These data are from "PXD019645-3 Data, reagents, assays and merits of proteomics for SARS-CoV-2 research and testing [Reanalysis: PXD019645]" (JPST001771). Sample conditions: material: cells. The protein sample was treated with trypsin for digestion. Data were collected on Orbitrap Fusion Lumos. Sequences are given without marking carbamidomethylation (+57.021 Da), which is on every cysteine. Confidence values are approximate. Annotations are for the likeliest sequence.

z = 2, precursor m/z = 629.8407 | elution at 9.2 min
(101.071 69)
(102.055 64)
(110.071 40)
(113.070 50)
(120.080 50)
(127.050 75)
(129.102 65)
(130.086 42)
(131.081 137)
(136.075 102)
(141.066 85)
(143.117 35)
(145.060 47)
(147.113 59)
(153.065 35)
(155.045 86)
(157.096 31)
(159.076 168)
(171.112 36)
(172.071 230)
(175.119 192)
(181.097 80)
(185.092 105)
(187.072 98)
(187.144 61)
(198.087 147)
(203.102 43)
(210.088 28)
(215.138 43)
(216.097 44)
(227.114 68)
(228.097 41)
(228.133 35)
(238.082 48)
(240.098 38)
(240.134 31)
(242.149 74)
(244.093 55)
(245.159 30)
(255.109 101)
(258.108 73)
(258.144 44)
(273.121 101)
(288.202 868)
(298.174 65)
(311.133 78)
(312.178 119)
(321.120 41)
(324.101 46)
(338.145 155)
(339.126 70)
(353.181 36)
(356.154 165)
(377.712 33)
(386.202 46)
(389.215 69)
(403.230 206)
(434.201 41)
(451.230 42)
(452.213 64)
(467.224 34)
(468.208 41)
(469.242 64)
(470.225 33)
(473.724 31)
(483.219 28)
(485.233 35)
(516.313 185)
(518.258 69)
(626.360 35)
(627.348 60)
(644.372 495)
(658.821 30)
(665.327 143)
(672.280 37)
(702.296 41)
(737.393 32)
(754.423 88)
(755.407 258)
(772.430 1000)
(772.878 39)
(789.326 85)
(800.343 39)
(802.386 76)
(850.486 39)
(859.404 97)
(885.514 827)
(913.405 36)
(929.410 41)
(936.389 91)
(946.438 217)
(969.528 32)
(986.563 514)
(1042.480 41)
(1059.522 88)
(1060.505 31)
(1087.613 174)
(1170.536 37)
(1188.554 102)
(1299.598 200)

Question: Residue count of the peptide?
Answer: The peptide has 11 residues.

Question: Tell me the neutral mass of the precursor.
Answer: M = (m/z − 1.00728) × 2 = 1257.667 Da.

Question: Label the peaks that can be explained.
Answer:
* 772.430 = y6
* 288.202 = y2
* 885.514 = y7
* 986.563 = y8
* 644.372 = y5
* 755.407 = y6-NH3
* 172.071 = b2
* 403.230 = y3
* 175.119 = y1
* 516.313 = y4
* 1087.613 = y9
* 356.154 = b4-H2O
* 198.087 = internal NT-H2O
* 185.092 = internal TT-H2O
* 273.121 = b3
* 255.109 = b3-H2O
* 754.423 = y6-H2O
* 155.045 = b2-NH3
* 242.149 = internal LQ
* 101.071 = Imm-Q
* 469.242 = b5-H2O
* 187.144 = internal TL-CO
* 627.348 = y5-NH3
* 386.202 = y3-NH3
* 216.097 = internal NT
* 203.102 = internal TT
* 215.138 = internal TL
* 626.360 = y5-H2O
* 485.233 = internal QQLD
* 470.225 = b5-NH3
* 377.712 = y6-H2O²⁺
* 969.528 = y8-NH3

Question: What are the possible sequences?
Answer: GNTTLQQLDLR
How sure: 99%
Close rivals: none

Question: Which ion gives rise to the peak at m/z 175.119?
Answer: The signal at m/z 175.119 corresponds to y1, namely the last residue (R), charge 1+.

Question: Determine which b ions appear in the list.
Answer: b2 and b3.

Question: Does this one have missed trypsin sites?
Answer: Missed sites: 0.

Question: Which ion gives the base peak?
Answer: m/z 772.430 is due to y6, that is, the last 6 residues (QQLDLR), charge 1+.